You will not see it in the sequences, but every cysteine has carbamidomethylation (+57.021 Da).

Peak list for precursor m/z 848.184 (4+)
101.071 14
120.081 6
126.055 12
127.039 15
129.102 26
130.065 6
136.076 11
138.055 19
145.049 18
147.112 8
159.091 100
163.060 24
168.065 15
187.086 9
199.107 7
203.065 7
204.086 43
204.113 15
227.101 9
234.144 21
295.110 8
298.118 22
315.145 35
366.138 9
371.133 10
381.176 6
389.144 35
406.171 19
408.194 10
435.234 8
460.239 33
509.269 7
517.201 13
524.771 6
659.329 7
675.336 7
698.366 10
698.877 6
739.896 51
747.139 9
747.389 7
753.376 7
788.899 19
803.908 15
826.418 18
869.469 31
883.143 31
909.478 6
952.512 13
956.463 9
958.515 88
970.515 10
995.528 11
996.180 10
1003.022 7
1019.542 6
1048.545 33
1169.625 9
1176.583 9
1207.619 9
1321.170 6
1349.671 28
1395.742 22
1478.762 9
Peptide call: SDWQPEPHQRPITPLEPGPEKTPIAQPESK, probability 0.90
Modifications: none
Calculated mass: 3388.7052 Da
Matched intensity: 55%
Source protein: Hormone-sensitive lipase (LIPE, Q05469)
Position in protein: 11-40
Measured neutral mass: 3388.707 Da
Stretches of unproven order: P5-E6, P7-T13, P14-E16, P17-K21, P23-I24, A25-Q26, P27-E28
Interpreted peaks: 159.091: imm. W, 958.515: y(26)+++, 739.896: y(14)++, 315.145: int. WQ, 389.144: b(3), 460.239: y(4), 883.143: y(24)+++, 869.469: y(8), 129.102: y(1)-H2O, 234.144: y(2), 826.418: y(29)++++, 101.071: imm. Q, 952.512: y(9)-H2O, 517.201: b(4), 371.133: b(3)-H2O, 970.515: y(9), 956.463: b(16)++, 227.101: int. PE, 1478.762: y(14), 147.112: y(1), 435.234: y(8)++, 659.329: y(6), 509.269: int. PGPEK, 203.065: b(2), 199.107: int. TP, 909.478: y(17)++, 381.176: int. EPGP

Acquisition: Taxonomy: Homo sapiens. Peptides were produced with trypsin as the protease. Method used for fragmentation: HCD.